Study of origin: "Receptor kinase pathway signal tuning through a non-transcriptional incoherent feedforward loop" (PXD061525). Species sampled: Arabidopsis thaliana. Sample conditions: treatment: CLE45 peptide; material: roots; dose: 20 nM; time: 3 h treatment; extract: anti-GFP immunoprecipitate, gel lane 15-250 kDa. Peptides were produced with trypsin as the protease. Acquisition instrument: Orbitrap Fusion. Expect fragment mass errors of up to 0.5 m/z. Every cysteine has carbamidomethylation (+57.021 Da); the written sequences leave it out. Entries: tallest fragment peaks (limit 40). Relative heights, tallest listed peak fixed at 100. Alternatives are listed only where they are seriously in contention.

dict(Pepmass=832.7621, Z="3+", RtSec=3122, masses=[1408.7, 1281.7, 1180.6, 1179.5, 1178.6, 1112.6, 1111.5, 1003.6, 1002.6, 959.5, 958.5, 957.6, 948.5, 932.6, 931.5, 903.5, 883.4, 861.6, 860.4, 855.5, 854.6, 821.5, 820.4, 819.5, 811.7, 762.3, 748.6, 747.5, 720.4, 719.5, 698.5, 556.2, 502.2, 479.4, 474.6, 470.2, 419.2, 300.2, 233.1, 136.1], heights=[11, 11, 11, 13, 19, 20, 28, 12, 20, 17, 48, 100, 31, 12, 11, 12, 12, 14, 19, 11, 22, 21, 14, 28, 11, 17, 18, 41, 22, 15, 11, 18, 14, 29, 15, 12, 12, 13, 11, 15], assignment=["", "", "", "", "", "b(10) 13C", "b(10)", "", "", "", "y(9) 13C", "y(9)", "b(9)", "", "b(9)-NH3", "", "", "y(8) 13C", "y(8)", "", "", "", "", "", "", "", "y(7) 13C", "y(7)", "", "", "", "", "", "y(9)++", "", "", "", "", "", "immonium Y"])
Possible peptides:
#1 FPNGGLM[Oxidation]SQYLDSLPIGSTLEIK, probability 0.90
Share of listed intensity explained: 47%; Cleavages seen: 5 of 22; Measured neutral mass: 2495.264 Da